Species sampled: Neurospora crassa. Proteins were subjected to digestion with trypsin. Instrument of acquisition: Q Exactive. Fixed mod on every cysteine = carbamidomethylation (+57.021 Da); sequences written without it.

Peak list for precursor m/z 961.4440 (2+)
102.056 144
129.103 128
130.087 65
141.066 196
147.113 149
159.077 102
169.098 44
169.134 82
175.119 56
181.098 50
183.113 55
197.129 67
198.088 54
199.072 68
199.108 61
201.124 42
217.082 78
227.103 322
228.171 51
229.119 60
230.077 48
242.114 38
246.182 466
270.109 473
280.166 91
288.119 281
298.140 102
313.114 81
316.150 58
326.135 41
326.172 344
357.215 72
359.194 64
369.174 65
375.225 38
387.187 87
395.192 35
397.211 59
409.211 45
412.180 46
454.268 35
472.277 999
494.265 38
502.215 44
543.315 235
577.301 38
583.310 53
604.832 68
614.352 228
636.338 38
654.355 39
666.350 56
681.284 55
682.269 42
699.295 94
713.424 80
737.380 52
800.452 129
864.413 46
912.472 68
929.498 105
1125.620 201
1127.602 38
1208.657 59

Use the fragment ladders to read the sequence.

The precursor's neutral mass is 1920.873 Da, given m/z 961.4440 and charge 2+.

y series, C-terminal end first, starting from the mass of water plus a proton (19.018):
y1 147.113: +128.095 = K
y2 246.182: +99.069 = V
y3 375.225: +129.043 = E
y4 472.277: +97.052 = P
y5 543.315: +71.038 = A
y6 614.352: +71.037 = A
y7 713.424: +99.072 = V
y8 800.452: +87.028 = S
y9 929.498: +129.046 = E
y11 1125.620: +196.122 = a gap that could be P + V
Gap from the last y ion to MH+: 796.26 = a gap, left open

b series, N-terminal residue first, counted from a proton (1.007):
b2 159.077: +158.070 = a gap that could be A + S, or G + T
b3 288.119: +129.042 = E
b4 387.187: +99.068 = V
b5 502.215: +115.028 = D

Between the cleavages of b 502.215 and y 1125.620, by the precursor mass: 295.05 = a gap, left open

These steps get as far as <158.070>EVD<295.05><196.122>ESVAAPEVK, leaving the gaps open.

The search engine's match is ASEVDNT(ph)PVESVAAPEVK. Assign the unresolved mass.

158.070 = AS (calculated 158.069)
295.05 = NT(ph) (calculated 295.057)
196.122 = PV (calculated 196.121)
Total: 1920.872 Da calculated, 1920.873 Da from the precursor.

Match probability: 99%
Explained peaks:
- 147.113: y1
- 246.182: y2
- 375.225: y3
- 472.277: y4
- 543.315: y5
- 614.352: y6
- 713.424: y7
- 800.452: y8
- 929.498: y9
- 1125.620: y11
- 159.077: b2
- 288.119: b3
- 387.187: b4
- 502.215: b5
- 129.103: y1-H2O
- 130.087: y1-NH3
- 228.171: y2-H2O
- 357.215: y3-H2O
- 454.268: y4-H2O
- 1208.657: y12-H3PO4
- 604.832: y12-H3PO4^2
- 141.066: b2-H2O
- 270.109: b3-H2O
- 369.174: b4-H2O
- 699.295: b7-H3PO4
- 359.194: a4
- 169.098: int AP
- 169.134: int PV-CO
- 197.129: int PV
- 199.072: int SE-H2O
- 199.108: int PE-CO
- 201.124: int EV-CO
- 217.082: int SE
- 227.103: int PE
- 229.119: int EV
- 230.077: int DN
- 298.140: int APE
- 316.150: int SEV
- 326.172: int PVE
- 397.211: int APEV
- 583.310: int PVESVA
- 102.056: immonium E